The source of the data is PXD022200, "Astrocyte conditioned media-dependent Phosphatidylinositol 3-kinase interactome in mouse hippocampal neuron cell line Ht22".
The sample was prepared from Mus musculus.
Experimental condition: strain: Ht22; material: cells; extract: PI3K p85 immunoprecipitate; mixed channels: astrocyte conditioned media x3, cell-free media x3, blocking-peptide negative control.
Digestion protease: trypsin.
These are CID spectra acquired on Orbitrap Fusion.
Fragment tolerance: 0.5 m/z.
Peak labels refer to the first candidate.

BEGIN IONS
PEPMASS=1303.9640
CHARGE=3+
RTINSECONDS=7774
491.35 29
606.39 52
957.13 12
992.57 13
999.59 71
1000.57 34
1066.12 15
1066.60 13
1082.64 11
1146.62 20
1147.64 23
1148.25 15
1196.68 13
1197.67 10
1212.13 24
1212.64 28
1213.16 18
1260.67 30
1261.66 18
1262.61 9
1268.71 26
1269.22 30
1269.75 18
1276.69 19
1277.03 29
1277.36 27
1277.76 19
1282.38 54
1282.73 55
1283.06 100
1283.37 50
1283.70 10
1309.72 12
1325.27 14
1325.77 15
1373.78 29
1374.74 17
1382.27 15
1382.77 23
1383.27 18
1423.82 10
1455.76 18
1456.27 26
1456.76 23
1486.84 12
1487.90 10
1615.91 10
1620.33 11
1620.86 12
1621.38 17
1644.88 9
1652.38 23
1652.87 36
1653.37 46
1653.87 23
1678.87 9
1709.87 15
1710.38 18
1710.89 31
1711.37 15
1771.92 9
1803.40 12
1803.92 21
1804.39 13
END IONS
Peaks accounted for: 491.35 b2, 606.39 b3, 957.13 b11²⁺, 992.57 b12²⁺, 999.59 y8, 1000.57 y8 13C, 1066.12 b13²⁺, 1146.62 y9, 1147.64 b14²⁺, 1212.13 b15²⁺, 1260.67 y10, 1261.66 y10 13C, 1268.71 b16²⁺, 1325.27 b17²⁺, 1373.78 y11, 1374.74 y11 13C, 1382.27 b18²⁺, 1455.76 b19²⁺, 1486.84 y12, 1487.90 y12 13C, 1615.91 y13, 1652.38 y24²⁺, 1709.87 y25²⁺, 1803.92 b25²⁺
Candidate sequences:
1. [+304.2054]-ADN[+0.9840]NFNK[+304.2054]EQQNAFYEILNM[+15.9949]PNLNEEQR as its M+1 isotope | 70%
Neutral mass: 3908.870 Da (M+1 peak)